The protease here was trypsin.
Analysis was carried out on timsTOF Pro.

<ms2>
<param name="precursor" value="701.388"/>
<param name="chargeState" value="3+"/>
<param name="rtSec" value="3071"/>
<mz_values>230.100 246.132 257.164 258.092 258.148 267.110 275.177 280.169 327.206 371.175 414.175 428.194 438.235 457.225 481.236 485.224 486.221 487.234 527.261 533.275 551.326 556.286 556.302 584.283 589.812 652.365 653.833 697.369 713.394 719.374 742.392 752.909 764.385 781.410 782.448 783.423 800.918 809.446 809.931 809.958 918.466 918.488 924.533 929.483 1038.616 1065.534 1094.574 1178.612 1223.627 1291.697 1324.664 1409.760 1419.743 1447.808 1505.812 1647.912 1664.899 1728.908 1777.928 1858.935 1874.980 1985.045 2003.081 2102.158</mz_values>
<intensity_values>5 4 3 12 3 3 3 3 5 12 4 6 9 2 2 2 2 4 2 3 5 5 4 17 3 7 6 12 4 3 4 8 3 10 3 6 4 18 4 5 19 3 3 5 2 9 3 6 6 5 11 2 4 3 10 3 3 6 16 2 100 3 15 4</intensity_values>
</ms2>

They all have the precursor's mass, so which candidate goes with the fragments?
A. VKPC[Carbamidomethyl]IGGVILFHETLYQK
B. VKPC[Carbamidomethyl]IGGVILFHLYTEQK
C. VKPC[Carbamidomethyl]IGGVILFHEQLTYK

Final answer: A, VKPC[Carbamidomethyl]IGGVILFHETLYQK.

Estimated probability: 99%
Fragment ions: 258.09 (internal PC[Carbamidomethyl]) | 258.15 (y2-NH3) | 267.11 (internal HE) | 371.18 (internal PC[Carbamidomethyl]I) | 414.18 (internal FHE) | 428.19 (internal PC[Carbamidomethyl]IG) | 438.24 (y3) | 481.24 (internal HETL) | 527.26 (internal LFHE) | 533.28 (y8^2) | 551.33 (y4) | 584.28 (internal PC[Carbamidomethyl]IGGV) | 589.81 (y9^2) | 652.37 (y5) | 752.91 (y13^2) | 764.39 (y6-NH3) | 781.41 (y6) | 809.45 (y14^2) | 918.47 (y7) | 924.53 (b9) | 929.48 (y16-NH3^2) | 1065.53 (y8) | 1178.61 (y9) | 1291.70 (y10) | 1447.81 (y12) | 1647.91 (b15-NH3) | 1664.90 (b15) | 1777.93 (y15) | 1874.98 (y16) | 1985.05 (y17-H2O) | 2003.08 (y17)